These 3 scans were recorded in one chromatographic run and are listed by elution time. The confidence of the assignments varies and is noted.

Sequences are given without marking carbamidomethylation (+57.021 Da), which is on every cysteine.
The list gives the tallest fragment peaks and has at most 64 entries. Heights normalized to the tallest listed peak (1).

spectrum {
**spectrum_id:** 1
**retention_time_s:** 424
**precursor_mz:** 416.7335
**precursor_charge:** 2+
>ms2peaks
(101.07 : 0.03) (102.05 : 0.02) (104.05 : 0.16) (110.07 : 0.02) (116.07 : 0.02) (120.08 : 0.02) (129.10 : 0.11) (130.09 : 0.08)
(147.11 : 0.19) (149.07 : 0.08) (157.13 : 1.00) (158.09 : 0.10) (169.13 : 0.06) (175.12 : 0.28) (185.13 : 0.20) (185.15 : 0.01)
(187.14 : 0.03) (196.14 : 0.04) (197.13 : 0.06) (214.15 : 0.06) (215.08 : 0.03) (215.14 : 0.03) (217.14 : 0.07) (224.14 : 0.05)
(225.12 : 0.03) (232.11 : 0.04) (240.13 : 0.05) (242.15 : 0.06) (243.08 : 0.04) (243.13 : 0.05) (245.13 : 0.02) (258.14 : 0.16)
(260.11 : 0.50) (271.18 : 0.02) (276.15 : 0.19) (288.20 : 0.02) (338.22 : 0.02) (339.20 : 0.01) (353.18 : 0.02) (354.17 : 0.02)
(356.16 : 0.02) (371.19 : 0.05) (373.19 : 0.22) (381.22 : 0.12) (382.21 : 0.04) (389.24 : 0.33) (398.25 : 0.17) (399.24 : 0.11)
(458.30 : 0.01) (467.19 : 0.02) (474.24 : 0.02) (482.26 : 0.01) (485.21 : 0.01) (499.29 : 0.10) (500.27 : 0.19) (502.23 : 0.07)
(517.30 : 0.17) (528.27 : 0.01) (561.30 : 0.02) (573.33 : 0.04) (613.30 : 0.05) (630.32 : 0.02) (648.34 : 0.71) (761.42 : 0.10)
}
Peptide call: ALMQLEK, strong
Cleavages seen: 6 of 6; Precursor neutral mass: 831.452 Da
Explained peaks:
101.07 imm(Q)
102.05 imm(E)
104.05 imm(M)
129.10 y1-H2O
130.09 y1-NH3
147.11 y1
157.13 a2
185.13 b2
214.15 internal QL-CO
215.14 internal LE-CO
217.14 internal LM-CO
225.12 internal LE-H2O
232.11 internal MQ-CO
242.15 internal QL
243.13 internal LE
245.13 internal LM
258.14 y2-H2O
260.11 internal MQ
276.15 y2
353.18 internal QLE-H2O
371.19 internal QLE
373.19 internal LMQ
389.24 y3
499.29 y4-H2O
500.27 y4-NH3
502.23 internal MQLE
517.30 y4
630.32 y5-H2O
648.34 y5
761.42 y6

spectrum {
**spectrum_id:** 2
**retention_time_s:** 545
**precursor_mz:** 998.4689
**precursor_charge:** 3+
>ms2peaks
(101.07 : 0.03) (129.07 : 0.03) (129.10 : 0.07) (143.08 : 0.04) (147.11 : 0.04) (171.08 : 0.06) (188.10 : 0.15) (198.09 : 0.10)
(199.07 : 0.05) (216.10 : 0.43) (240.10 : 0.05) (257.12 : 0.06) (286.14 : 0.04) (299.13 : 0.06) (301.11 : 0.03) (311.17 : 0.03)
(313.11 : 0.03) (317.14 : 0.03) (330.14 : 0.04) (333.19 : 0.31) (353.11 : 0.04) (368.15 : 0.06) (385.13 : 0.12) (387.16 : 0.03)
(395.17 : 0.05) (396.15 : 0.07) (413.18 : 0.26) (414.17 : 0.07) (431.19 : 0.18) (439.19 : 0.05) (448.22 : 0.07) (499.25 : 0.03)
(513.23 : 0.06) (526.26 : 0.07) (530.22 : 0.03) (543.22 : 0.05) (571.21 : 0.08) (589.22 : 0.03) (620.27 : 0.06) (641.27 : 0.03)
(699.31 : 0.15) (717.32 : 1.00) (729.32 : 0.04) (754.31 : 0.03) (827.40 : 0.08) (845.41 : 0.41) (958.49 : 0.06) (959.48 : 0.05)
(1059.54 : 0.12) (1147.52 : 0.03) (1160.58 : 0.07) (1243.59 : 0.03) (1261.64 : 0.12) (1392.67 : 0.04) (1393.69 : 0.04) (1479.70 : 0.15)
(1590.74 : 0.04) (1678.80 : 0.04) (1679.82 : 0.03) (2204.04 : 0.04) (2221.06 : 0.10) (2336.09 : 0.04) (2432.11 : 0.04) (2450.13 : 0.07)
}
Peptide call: unknown
Precursor neutral mass: 2992.385 Da

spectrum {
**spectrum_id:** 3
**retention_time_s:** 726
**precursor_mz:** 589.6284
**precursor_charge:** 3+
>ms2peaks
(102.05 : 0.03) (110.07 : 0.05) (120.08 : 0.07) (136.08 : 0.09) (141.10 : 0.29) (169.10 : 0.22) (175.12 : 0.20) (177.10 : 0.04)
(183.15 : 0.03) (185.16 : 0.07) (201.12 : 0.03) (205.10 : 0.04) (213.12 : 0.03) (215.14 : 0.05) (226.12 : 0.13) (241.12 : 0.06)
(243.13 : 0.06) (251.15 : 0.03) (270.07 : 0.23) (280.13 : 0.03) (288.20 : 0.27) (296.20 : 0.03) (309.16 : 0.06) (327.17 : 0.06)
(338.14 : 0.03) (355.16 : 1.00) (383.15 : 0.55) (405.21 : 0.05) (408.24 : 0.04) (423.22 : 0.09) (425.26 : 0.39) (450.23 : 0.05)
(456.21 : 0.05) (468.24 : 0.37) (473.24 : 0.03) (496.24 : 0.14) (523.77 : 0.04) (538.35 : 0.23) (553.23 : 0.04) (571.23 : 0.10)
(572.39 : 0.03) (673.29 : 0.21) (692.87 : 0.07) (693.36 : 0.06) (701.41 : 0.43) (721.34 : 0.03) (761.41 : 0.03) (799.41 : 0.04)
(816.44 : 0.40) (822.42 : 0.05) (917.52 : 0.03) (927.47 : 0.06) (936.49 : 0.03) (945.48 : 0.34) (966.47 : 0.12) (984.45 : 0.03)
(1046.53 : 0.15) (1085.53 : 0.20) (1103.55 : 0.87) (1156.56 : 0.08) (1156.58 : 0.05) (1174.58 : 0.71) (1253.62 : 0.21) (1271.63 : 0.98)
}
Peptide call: unassigned
Precursor neutral mass: 1765.863 Da

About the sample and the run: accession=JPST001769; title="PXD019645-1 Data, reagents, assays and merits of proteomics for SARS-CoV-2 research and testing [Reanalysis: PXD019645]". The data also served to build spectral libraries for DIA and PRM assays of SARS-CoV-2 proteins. Digestion enzyme: trypsin. Data were collected on Orbitrap Fusion Lumos.